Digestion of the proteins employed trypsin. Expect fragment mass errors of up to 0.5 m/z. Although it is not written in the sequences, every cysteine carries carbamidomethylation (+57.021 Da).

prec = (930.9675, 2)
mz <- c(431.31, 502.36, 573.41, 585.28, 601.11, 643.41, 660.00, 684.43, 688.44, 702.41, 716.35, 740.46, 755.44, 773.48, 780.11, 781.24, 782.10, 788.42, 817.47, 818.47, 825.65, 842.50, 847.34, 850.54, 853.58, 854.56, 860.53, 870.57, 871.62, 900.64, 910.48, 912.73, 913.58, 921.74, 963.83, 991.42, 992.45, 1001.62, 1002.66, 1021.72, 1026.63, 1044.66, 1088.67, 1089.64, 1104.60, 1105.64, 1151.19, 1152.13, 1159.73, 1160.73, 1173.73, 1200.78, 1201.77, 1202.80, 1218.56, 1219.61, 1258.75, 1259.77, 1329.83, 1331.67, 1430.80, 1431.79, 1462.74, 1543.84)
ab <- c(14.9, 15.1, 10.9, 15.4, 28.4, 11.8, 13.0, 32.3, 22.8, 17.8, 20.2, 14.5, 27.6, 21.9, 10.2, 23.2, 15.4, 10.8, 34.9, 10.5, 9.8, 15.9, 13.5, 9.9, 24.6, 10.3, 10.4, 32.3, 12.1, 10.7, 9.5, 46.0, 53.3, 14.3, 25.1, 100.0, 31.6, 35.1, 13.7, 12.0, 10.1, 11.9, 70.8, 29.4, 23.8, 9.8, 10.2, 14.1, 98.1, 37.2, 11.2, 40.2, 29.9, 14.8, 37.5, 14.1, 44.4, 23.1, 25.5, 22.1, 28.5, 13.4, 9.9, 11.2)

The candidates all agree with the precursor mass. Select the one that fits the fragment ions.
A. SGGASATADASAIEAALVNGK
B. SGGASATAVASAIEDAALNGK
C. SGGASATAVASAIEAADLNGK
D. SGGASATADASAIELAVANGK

Option B, SGGASATAVASAIEDAALNGK. How many b and y ions match? 8 for A, 18 for B, 16 for C and 6 for D.

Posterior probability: 99%
Assignments: 431.31 = b6 or y4, 502.36 = y5, 573.41 = y6, 585.28 = b8-H2O, 684.43 = b9-H2O, 688.44 = y7, 702.41 = b9, 755.44 = b10-H2O, 773.48 = b10, 817.47 = y8, 818.47 = y8 isotope, 842.50 = b11-H2O, 860.53 = b11, 913.58 = b12-H2O or y9-NH3, 1001.62 = y10, 1002.66 = y10 isotope, 1026.63 = b13-H2O, 1044.66 = b13, 1088.67 = y11, 1089.64 = y11 isotope, 1159.73 = y12, 1160.73 = y12 isotope, 1173.73 = b14, 1258.75 = y13, 1259.77 = y13 isotope, 1329.83 = y14, 1430.80 = y15 or b17, 1543.84 = b18